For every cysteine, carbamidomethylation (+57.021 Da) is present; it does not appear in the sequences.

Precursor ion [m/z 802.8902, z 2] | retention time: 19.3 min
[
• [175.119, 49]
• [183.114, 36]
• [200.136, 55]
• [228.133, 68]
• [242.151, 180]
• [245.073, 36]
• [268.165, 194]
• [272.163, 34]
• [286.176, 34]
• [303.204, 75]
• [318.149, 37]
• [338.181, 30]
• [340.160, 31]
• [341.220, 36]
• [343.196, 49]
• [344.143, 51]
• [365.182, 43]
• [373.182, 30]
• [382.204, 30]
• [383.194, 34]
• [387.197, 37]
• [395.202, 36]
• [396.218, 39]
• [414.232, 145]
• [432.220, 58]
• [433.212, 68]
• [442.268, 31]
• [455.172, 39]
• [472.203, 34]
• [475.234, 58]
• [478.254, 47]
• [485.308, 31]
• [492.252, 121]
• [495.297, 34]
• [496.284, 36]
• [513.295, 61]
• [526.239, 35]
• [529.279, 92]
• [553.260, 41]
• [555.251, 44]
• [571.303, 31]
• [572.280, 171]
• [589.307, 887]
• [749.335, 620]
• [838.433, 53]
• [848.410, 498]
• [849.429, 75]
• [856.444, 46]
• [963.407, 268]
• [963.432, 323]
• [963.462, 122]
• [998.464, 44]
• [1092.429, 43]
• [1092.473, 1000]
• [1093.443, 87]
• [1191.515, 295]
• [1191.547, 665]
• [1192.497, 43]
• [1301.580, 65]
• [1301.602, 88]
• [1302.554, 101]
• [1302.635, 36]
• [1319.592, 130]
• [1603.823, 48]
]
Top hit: ATIQVEDVCPPGYR
Reliability: 99%
Elemental formula: C69H109N19O23S; Mass error: -0.4 ppm; Intensity explained: 75%; Backbone bonds with an ion: 11 of 13; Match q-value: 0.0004; Observed mass: 1603.766 Da
Peak labels:
175.119 → y1
228.133 → int(QV)
242.151 → int(IQ)
268.165 → b3-H2O
286.176 → b3
338.181 → y2
341.220 → int(IQV)
343.196 → int(TIQ)
344.143 → int(VED)
395.202 → y3
396.218 → b4-H2O
414.232 → b4
442.268 → int(TIQV)
472.203 → int(QVED)
475.234 → y4-NH3
485.308 → a5
492.252 → y4
495.297 → b5-H2O
496.284 → b5-NH3
513.295 → b5
572.280 → y5-NH3
589.307 → y5
749.335 → y6
838.433 → b8-H2O
848.410 → y7
856.444 → b8
963.432 → y8
998.464 → b9-H2O
1092.473 → y9
1191.547 → y10
1301.602 → y11-H2O
1302.554 → y11-NH3
1319.592 → y11

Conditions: This one is from Taenia hydatigena. The study compares the proteomes of two parts of the larval cyst (Cysticercus tenuicollis) of the canine tapeworm Taenia hydatigena: the scolex (CS) and the cyst without the scolex (CWS). The cysts were collected from the mesentery of slaughtered sheep and profiled by label-free LC-MS/MS, with selected proteins validated by Western blotting. The proteins underwent trypsin digestion. What were the spectra measured on? TripleTOF 5600.